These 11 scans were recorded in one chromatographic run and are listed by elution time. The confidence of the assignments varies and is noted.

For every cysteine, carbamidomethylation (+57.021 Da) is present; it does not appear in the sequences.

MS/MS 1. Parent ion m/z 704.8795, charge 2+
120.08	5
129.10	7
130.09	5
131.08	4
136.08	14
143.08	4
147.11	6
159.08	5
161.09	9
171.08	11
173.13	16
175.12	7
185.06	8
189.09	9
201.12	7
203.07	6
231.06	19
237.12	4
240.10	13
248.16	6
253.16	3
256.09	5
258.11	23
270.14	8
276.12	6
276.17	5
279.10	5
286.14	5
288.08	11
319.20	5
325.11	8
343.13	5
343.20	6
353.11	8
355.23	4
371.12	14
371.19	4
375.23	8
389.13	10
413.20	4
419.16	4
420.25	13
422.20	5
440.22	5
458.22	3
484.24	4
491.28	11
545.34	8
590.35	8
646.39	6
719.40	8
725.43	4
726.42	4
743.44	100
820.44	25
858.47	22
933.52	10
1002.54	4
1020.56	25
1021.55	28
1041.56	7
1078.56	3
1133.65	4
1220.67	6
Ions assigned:
  129.10 y(1)-H2O
  130.09 y(1)-NH3
  147.11 y(1)
  161.09 a(2)
  171.08 b(2)-H2O
  189.09 b(2)
  248.16 y(2)
  258.11 b(3)-H2O
  276.12 b(3)
  319.20 y(3)
  343.20 internal-VATA
  371.19 b(4)-H2O
  420.25 y(4)
  458.22 b(5)-H2O
  491.28 y(5)
  590.35 y(6)
  719.40 y(7)
  820.44 y(8)
  933.52 y(9)
  1002.54 y(10)-H2O
  1020.56 y(10)
  1133.65 y(11)
  1220.67 y(12)
Proposed sequence: TSSLSITEVATATK
Assignment confidence: 0.99
Not ruled out: none in contention
Calculated monoisotopic mass: 1407.7457 Da
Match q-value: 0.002
Precursor neutral mass: 1407.744 Da

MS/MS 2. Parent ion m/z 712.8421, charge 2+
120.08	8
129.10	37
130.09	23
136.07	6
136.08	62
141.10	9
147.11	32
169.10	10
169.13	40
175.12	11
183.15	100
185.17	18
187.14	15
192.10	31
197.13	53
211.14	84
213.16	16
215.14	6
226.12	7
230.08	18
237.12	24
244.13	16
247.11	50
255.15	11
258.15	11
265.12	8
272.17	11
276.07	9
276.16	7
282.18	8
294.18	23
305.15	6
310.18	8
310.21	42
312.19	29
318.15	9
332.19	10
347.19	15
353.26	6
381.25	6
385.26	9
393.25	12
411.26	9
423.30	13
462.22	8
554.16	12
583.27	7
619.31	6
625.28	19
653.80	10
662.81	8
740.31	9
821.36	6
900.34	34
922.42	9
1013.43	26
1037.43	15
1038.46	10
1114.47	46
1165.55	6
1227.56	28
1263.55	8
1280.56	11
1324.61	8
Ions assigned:
  129.10 y(1)-H2O
  130.09 y(1)-NH3
  136.08 imm. Y
  147.11 y(1)
  169.13 a(2)
  183.15 internal-PL-CO
  187.14 internal-LT-CO
  197.13 b(2)
  211.14 internal-PL
  215.14 internal-LT
  258.15 y(2)-H2O
  276.07 internal-CD
  276.16 y(2)
  294.18 internal-PLT-H2O
  310.21 b(3)
  312.19 internal-PLT
  347.19 y(3)
  393.25 b(4)-H2O
  411.26 b(4)
  462.22 y(4)
  554.16 internal-CDYD
  625.28 y(5)
  653.80 y(11)-H2O++
  662.81 y(11)++
  740.31 y(6)
  900.34 y(7)
  1013.43 y(8)
  1114.47 y(9)
  1227.56 y(10)
  1324.61 y(11)
Proposed sequence: VPLTICDYDAEK at M+1
Assignment confidence: 0.99
Not ruled out: none in contention
Calculated monoisotopic mass: 1422.6701 Da
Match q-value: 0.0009
Precursor neutral mass: 1423.670 Da (M+1 peak)

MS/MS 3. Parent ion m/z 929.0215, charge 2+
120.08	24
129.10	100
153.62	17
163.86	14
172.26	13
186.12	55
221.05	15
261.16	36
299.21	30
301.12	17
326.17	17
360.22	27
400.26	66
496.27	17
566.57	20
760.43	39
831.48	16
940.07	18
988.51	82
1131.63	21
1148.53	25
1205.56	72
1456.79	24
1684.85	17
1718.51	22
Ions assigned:
  120.08 imm. F
  129.10 y(1)-H2O
  261.16 y(2)
  299.21 b(3)
  326.17 internal-PVE
  360.22 y(3)
  400.26 b(4)
  760.43 y(7)
  831.48 y(8)
Proposed sequence: IGKTPVEVAEAPGFVVNK at M+2
Assignment confidence: 0.90
Not ruled out: none in contention
Calculated monoisotopic mass: 1854.0251 Da
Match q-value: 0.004
Precursor neutral mass: 1856.028 Da (M+2 peak)

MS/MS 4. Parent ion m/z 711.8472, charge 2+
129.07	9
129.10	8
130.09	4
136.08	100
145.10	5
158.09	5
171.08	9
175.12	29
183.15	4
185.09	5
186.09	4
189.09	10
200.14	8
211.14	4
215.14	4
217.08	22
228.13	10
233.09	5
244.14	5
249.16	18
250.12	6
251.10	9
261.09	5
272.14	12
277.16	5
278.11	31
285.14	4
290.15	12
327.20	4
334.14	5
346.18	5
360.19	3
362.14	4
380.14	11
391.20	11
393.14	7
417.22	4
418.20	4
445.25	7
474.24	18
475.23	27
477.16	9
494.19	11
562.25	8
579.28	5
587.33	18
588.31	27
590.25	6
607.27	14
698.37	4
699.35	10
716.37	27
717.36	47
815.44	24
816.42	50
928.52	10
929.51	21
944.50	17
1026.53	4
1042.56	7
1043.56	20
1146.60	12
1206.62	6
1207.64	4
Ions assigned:
  129.07 internal-GA
  136.08 imm. Y
  158.09 y(1)-NH3
  175.12 y(1)
  186.09 internal-GGA
  189.09 a(2)
  200.14 internal-NL-CO
  217.08 b(2)
  228.13 internal-NL
  250.12 internal-YN-CO
  272.14 y(2)-H2O
  278.11 internal-YN
  290.15 y(2)
  327.20 internal-NLV
  362.14 b(3)-H2O
  380.14 b(3)
  391.20 internal-YNL
  393.14 internal-DYN
  418.20 y(4)
  475.23 y(5)
  477.16 b(4)-NH3
  494.19 b(4)
  579.28 a(5)
  588.31 y(6)
  590.25 b(5)-NH3
  607.27 b(5)
  699.35 y(7)-H2O
  717.36 y(7)
  816.42 y(8)
  929.51 y(9)
  1026.53 y(10)-NH3
  1043.56 y(10)
  1206.62 y(11)
Proposed sequence: TDYNLVELGGAN(deam)R
Assignment confidence: 0.95
Not ruled out: none in contention
Calculated monoisotopic mass: 1421.6787 Da
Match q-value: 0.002
Precursor neutral mass: 1421.680 Da

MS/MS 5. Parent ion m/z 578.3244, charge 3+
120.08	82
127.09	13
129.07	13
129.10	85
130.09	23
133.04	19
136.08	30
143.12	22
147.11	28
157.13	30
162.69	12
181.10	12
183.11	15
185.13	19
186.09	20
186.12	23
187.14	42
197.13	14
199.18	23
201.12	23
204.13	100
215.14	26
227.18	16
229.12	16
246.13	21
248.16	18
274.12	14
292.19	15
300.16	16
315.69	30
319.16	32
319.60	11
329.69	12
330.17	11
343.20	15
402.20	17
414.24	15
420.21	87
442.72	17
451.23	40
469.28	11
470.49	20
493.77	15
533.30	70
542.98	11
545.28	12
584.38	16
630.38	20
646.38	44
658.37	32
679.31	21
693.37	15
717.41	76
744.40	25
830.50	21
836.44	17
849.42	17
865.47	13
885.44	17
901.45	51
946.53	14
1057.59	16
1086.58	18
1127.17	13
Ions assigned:
  129.10 y(1)-H2O
  130.09 y(1)-NH3
  147.11 y(1)
  157.13 internal-IA-CO
  185.13 internal-IA
  186.12 y(2)-H2O
  187.14 internal-LT-CO
  197.13 internal-LT-H2O
  199.18 internal-IL-CO
  201.12 internal-DI-CO
  204.13 y(2)
  215.14 internal-LT
  227.18 internal-IL
  229.12 internal-DI
  319.16 y(3)
  329.69 b(5)++
  330.17 internal-LTD
  402.20 y(4)-H2O
  414.24 b(3)
  420.21 y(4)
  442.72 b(7)-NH3++
  451.23 b(7)++
  533.30 y(5)
  545.28 b(4)
  630.38 a(5)
  646.38 y(6)
  658.37 b(5)
  717.41 y(7)
  830.50 y(8)
  901.45 b(7)
Proposed sequence: RKEMLQDIAILTDGK at M+2
Assignment confidence: 0.99
Not ruled out: none in contention
Calculated monoisotopic mass: 1729.9397 Da
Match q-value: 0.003
Precursor neutral mass: 1731.951 Da (M+2 peak)

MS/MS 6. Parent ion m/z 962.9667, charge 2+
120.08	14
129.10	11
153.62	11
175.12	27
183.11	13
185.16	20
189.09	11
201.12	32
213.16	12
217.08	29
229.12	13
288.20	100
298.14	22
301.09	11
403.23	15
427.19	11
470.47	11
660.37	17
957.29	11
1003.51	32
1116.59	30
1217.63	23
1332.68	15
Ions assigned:
  120.08 imm. F
  175.12 y(1)
  189.09 internal-SE-CO
  201.12 a(2)
  217.08 internal-SE
  229.12 b(2)
  288.20 y(2)
  298.14 b(3)-H2O
  403.23 y(3)
  427.19 b(4)-H2O
  660.37 y(5)
  1003.51 y(8)
  1116.59 y(9)
  1217.63 y(10)
  1332.68 y(11)
Proposed sequence: EVSEFDTLDEVKEDIR at M+1
Assignment confidence: 0.99
Not ruled out: none in contention
Calculated monoisotopic mass: 1922.9109 Da
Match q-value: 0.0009
Precursor neutral mass: 1923.919 Da (M+1 peak)

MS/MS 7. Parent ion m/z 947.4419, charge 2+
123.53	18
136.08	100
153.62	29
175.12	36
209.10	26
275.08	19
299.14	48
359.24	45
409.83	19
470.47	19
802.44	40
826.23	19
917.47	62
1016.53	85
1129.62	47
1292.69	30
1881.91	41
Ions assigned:
  136.08 imm. Y
  175.12 y(1)
  275.08 internal-GGC
  299.14 a(2)
  359.24 y(3)
  802.44 y(7)
  917.47 y(8)
  1016.53 y(9)
  1129.62 y(10)
  1292.69 y(11)
Proposed sequence: YYGGCYIVDKAEDLAR at M+1
Assignment confidence: 0.90
Not ruled out: none in contention
Calculated monoisotopic mass: 1891.8774 Da
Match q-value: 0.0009
Precursor neutral mass: 1892.869 Da (M+1 peak)

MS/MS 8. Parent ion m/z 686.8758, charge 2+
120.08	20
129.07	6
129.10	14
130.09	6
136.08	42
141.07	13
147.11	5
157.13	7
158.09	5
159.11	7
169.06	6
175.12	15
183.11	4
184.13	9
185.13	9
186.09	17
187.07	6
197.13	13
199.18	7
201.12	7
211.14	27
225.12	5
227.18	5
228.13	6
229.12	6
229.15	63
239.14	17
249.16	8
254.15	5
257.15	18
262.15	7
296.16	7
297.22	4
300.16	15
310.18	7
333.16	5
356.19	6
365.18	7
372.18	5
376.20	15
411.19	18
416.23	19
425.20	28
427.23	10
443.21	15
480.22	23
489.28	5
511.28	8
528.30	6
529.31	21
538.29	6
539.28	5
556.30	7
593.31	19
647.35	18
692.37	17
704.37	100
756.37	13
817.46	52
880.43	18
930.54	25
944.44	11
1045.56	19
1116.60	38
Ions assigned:
  157.13 internal-LA-CO
  158.09 y(1)-NH3
  175.12 y(1)
  185.13 internal-LA
  187.07 internal-AD
  199.18 internal-LL-CO
  201.12 internal-DL-CO
  227.18 internal-LL
  228.13 internal-LGG
  229.12 internal-DL
  229.15 a(2)
  239.14 b(2)-H2O
  257.15 b(2)
  262.15 y(2)
  300.16 internal-LAD
  310.18 b(3)-H2O
  376.20 y(4)
  425.20 b(4)-H2O
  443.21 b(4)
  489.28 y(5)
  528.30 a(5)
  538.29 b(5)-H2O
  556.30 b(5)
  647.35 y(7)
  704.37 y(8)
  817.46 y(9)
  930.54 y(10)
  1045.56 y(11)
  1116.60 y(12)
Proposed sequence: E(me)LADLLGGTIGGSR
Assignment confidence: 0.90
Not ruled out: none in contention
Calculated monoisotopic mass: 1371.7358 Da
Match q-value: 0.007
Precursor neutral mass: 1371.737 Da

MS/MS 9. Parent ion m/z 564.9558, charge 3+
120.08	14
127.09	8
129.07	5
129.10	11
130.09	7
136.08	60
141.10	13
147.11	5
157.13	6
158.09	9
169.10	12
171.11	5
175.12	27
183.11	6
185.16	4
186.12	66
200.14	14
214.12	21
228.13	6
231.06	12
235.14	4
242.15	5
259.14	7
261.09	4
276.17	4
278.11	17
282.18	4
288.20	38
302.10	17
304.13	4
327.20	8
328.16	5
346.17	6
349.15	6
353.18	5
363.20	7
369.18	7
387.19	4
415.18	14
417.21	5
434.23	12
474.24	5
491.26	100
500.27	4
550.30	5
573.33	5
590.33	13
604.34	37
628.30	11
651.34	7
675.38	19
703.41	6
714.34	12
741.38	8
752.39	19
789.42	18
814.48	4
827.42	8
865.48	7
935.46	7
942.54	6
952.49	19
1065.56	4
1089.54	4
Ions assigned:
  129.07 internal-GA
  136.08 imm. Y
  158.09 y(1)-NH3
  171.11 internal-LG
  175.12 y(1)
  186.12 a(2)
  214.12 b(2)
  231.06 internal-N(deam)D
  242.15 internal-ALG
  259.14 y(2)-NH3
  276.17 y(2)
  278.11 internal-YN
  302.10 internal-N(deam)DA
  327.20 b(3)
  346.17 y(3)-NH3
  349.15 internal-YNA
  363.20 y(3)
  415.18 internal-IN(deam)DA
  417.21 y(4)-NH3
  434.23 y(4)
  474.24 y(5)-NH3
  491.26 y(5)
  604.34 y(6)
  628.30 b(6)
  675.38 y(7)
  741.38 b(7)
  789.42 y(8)
  935.46 y(9)-NH3
  952.49 y(9)
  1065.56 y(10)
Proposed sequence: NVIN(deam)DAIYNALGASTR
Assignment confidence: 0.95
Not ruled out: none in contention
Calculated monoisotopic mass: 1691.8479 Da
Precursor neutral mass: 1691.846 Da

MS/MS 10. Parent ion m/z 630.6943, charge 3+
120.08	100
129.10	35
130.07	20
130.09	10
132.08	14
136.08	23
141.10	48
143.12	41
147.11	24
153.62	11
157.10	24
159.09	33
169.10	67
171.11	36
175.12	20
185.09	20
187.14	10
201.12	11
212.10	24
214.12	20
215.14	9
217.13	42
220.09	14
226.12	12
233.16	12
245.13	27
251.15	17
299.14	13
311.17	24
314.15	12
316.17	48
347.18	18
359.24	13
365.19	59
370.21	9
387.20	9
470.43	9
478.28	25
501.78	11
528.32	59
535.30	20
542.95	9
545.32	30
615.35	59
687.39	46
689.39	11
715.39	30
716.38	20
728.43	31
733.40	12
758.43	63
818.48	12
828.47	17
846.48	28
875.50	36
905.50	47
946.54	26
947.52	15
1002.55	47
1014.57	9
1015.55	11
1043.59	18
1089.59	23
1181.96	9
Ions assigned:
  120.08 imm. F
  129.10 y(1)-H2O
  130.09 y(1)-NH3
  147.11 y(1)
  201.12 y(2)-NH3
  299.14 internal-SPN
  311.17 internal-PNV
  316.17 internal-PAF
  347.18 b(3)-H2O
  365.19 b(3)
  478.28 b(4)
  528.32 y(5)
  535.30 b(5)
  615.35 y(6)
  715.39 b(7)-H2O
  728.43 y(7)
  733.40 b(7)
  828.47 b(8)-H2O
  846.48 b(8)
  875.50 y(8)
  946.54 y(9)
  1014.57 b(10)
  1043.59 y(10)
Proposed sequence: NIHLGPTLPAFLSPNVAK at M+1
Assignment confidence: 0.99
Not ruled out: none in contention
Calculated monoisotopic mass: 1888.0571 Da
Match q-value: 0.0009
Precursor neutral mass: 1889.061 Da (M+1 peak)

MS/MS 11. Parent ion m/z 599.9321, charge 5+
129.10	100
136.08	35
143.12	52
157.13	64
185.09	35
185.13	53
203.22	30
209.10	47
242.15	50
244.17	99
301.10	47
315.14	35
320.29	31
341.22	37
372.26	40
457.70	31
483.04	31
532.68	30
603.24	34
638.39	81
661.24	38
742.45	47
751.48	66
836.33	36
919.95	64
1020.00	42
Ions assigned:
  129.10 y(1)-H2O
  244.17 y(2)
  372.26 y(3)
  638.39 b(6)
  742.45 y(6)
  751.48 b(7)
Proposed sequence: KLDAPILLTTPDTLSSDAESAIEQLKPK at M+1
Assignment confidence: 0.60
Not ruled out: none in contention
Precursor neutral mass: 2994.624 Da (M+1 peak)

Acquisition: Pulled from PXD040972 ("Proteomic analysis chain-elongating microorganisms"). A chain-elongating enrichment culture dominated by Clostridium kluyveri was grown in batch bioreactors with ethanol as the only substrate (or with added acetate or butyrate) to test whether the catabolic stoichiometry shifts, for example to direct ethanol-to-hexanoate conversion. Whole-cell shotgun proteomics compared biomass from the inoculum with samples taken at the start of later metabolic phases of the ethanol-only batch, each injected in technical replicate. Cell pellets lysed by bead beating in TEAB/NaDOC/B-PER, TCA precipitation, reduction, alkylation, trypsin digestion, HLB SPE; nanoLC C18 (EASY-nLC 1200) with Q Exactive Plus Orbitrap, DDA top 10, label-free quantification. The sample: organism: Clostridium kluyveri-dominated enrichment culture; material: cell pellet; medium: mineral medium. The enzyme used for digestion was trypsin. Fragmentation technique: HCD.